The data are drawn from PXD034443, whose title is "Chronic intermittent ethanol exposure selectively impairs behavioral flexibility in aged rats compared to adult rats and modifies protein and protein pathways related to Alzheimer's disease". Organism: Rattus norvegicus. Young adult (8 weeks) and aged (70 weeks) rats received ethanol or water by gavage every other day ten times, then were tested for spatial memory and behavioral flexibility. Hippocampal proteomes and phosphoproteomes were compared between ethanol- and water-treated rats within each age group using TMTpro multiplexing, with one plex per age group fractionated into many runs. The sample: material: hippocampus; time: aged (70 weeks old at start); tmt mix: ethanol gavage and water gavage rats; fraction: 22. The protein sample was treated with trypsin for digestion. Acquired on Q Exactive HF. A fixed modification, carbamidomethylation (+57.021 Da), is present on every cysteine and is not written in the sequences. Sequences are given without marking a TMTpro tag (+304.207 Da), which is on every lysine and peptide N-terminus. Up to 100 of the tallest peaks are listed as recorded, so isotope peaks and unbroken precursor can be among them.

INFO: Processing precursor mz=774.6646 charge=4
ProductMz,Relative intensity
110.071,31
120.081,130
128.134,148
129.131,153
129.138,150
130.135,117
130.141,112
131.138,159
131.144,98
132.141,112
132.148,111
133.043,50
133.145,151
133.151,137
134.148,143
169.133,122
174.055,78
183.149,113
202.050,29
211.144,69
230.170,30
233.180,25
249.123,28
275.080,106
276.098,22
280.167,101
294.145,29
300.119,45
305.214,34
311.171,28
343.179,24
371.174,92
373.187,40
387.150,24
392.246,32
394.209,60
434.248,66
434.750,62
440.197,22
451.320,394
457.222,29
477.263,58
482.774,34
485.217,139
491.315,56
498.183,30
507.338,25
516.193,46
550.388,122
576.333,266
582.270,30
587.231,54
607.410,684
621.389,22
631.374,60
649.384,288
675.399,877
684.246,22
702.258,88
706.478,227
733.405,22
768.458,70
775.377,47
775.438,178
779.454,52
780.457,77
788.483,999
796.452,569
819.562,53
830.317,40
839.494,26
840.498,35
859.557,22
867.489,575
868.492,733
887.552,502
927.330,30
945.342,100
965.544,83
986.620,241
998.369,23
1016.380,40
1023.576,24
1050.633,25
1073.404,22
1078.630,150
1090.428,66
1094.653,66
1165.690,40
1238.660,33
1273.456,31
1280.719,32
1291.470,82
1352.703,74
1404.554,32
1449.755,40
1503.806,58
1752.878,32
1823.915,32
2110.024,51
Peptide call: GDVVLVVPSDSEADQDAGW[Dioxidation]LVGVK, 0.90
Calculated monoisotopic mass: 3094.6320 Da
Mass error: -0.9 ppm
Share of listed intensity explained: 54%
Bonds covered: 14 of 23
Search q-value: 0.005
Protein match: Amphiphysin (Amph, O08838)
Protein positions: 634-657
Observed mass: 3094.629 Da
Fragment assignments: reporter = 128.134; reporter = 129.131; reporter = 129.138; reporter = 130.135; reporter = 130.141; reporter = 131.138; reporter = 131.144; reporter = 132.141; reporter = 132.148; reporter = 133.145; reporter = 133.151; reporter = 134.148; internal GW[Dioxidation] = 276.098; internal PSD = 300.119; cleaved tag = 305.214; internal PSDS = 387.150; y_1 = 451.320; b_2 = 477.263; internal PSDSE = 516.193; y_2 = 550.388; b_3 = 576.333; internal PSDSEA = 587.231; y_3 = 607.410; b_4 = 675.399; y_4 = 706.478; b_5 = 788.483; y_5 = 819.562; a_6 = 859.557; b_6 = 887.552; b_7 = 986.620; y_7 = 1094.653; y_8 = 1165.690; y_9 = 1280.719; y_17 = 2110.024